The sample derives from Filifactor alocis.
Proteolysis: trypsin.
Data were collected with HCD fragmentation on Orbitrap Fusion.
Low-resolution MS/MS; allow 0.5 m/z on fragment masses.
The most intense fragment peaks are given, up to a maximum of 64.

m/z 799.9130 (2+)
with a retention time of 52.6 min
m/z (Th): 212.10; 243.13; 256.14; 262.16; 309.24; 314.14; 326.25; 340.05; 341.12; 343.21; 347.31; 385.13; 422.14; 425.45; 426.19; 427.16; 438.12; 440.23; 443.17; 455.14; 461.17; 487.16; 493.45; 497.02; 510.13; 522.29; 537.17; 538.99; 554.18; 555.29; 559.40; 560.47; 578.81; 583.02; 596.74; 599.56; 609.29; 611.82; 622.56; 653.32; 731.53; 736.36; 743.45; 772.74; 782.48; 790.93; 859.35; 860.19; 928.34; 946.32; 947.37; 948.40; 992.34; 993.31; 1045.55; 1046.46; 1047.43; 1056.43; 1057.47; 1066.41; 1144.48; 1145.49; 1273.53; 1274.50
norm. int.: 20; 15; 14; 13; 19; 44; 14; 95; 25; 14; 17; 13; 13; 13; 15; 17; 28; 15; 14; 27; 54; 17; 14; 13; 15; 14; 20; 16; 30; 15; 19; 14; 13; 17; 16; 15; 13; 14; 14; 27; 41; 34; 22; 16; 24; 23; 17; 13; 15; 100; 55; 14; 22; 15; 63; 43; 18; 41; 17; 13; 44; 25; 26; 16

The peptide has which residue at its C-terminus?
It is arginine (R).

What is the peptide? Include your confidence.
{"NPNEVVSQGDVITAR": "99%"}

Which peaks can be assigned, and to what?
212.10,b2
309.24,b3-NH3
326.25,b3
347.31,y3
427.16,a4
438.12,b4-NH3
443.17,y4-NH3
455.14,b4
537.17,b5-NH3
554.18,b5
559.40,y5
653.32,b6
731.53,y7
790.93,parent-H2O^2+
859.35,y8
946.32,y9
947.37,y9 isotope
1045.55,y10
1046.46,y10 isotope
1144.48,y11
1145.49,y11 isotope
1273.53,y12
1274.50,y12 isotope

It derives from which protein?
S1 RNA binding domain protein (HMPREF0389_01731, E8RKC9), residues 313 to 327.

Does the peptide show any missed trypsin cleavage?
No site was missed.

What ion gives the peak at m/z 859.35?
At m/z 859.35 the ion is y8, which denotes the last 8 residues (QGDVITAR), charge 1+.

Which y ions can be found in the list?
y3, y5, y7, y8, y9, y10, y11 and y12.